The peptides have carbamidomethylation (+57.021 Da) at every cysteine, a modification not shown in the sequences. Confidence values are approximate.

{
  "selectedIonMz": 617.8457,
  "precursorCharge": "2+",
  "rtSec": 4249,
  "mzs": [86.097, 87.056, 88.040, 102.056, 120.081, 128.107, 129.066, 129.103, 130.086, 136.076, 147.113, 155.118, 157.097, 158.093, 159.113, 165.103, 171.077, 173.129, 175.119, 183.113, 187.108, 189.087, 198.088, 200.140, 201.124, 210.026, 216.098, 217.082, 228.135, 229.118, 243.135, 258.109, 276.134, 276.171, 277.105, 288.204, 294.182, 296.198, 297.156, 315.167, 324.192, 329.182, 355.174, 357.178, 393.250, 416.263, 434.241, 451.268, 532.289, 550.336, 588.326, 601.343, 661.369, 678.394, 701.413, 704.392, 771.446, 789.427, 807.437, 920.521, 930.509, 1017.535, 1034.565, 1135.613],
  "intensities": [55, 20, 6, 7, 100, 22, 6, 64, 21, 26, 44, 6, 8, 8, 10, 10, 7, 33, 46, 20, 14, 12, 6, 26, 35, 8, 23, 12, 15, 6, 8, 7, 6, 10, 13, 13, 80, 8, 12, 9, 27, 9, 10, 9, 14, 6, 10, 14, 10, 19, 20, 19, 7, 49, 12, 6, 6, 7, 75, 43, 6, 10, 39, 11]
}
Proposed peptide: VTNLEQVYLR
Confidence: very high
Mods: none; Chemical formula: C55H91N15O17; Theoretical neutral mass: 1233.6717 Da; Matched intensity: 52%; Cleavages seen: 9 of 9; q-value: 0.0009; Residues the ladder does not order: none
Matched peaks:
m/z 86.097: immonium L/I
m/z 87.056: immonium N
m/z 102.056: immonium E
m/z 136.076: immonium Y
m/z 158.093: y1-NH3
m/z 173.129: a2
m/z 175.119: y1
m/z 183.113: b2-H2O
m/z 198.088: internal TN-H2O
m/z 200.140: internal NL-CO
m/z 201.124: b2
m/z 216.098: internal TN
m/z 228.135: internal NL
m/z 243.135: internal LE
m/z 258.109: internal EQ
m/z 288.204: y2
m/z 297.156: b3-H2O
m/z 315.167: b3
m/z 329.182: internal TNL
m/z 357.178: internal NLE
m/z 434.241: y3-NH3
m/z 451.268: y3
m/z 550.336: y4
m/z 661.369: y5-NH3
m/z 678.394: y5
m/z 789.427: y6-H2O
m/z 807.437: y6
m/z 920.521: y7
m/z 1017.535: y8-NH3
m/z 1034.565: y8
m/z 1135.613: y9

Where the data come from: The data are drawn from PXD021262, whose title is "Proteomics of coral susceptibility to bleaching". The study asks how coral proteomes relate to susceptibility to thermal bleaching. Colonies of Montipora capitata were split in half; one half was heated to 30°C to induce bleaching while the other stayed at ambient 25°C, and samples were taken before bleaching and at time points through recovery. The sample: organism: Montipora capitata; material: coral tissue and skeletal matrix. Digestion of the proteins employed trypsin. Fragmentation: HCD; instrument: Q Exactive.